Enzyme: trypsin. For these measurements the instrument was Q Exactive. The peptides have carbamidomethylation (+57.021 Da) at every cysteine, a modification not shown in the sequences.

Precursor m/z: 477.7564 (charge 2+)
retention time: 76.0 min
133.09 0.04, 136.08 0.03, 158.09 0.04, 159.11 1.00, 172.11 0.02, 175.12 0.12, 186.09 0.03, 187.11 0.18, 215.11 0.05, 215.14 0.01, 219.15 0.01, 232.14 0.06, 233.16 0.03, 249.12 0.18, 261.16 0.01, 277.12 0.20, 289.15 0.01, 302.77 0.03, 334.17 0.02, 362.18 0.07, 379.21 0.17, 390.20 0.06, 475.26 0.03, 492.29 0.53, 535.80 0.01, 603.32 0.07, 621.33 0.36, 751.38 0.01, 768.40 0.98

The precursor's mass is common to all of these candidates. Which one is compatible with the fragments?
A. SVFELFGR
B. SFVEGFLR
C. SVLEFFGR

A.

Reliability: 0.99
Identified fragments:
- 175.12: y1
- 232.14: y2
- 379.21: y3
- 492.29: y4
- 621.33: y5
- 768.40: y6
- 187.11: b2
- 334.17: b3
- 158.09: y1-NH3
- 215.11: y2-NH3
- 362.18: y3-NH3
- 475.26: y4-NH3
- 603.32: y5-H2O
- 751.38: y6-NH3
- 159.11: a2
- 233.16: int. LF-CO
- 249.12: int. FE-CO
- 261.16: int. LF
- 277.12: int. FE
- 390.20: int. FEL